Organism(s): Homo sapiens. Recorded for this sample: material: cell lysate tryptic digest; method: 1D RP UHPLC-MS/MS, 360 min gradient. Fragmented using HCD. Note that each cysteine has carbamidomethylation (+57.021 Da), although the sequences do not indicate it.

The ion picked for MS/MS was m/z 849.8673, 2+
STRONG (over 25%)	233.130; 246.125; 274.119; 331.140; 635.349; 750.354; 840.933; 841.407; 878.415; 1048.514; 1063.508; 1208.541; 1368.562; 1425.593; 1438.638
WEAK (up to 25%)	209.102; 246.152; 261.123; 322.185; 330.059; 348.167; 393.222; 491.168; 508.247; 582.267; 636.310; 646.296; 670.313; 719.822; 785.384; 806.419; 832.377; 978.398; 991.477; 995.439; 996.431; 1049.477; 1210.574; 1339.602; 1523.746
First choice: CLGCCGLQNQDFAR
Estimated probability: 0.99
Chemical formula: C67H107N23O23S3 | Precursor mass error: +7.5 ppm | Explained intensity: 54% | Backbone bonds with an ion: 11 of 13 | From protein: Condensin complex subunit 3 (NCAPG, Q9BPX3) | Residues: 607-620 | Species: Homo sapiens | Residues the ladder does not order: C1-L2, A13-R14
Peaks accounted for:
mz,ion
1425.593,y(12)
246.125,a(2)
1208.541,y(10)
1048.514,y(9)
750.354,y(6)
878.415,y(7)
1368.562,y(11)
274.119,b(2)
331.140,b(3)
246.152,y(2)
393.222,y(3)
636.310,y(5)
991.477,y(8)
508.247,y(4)
491.168,b(4)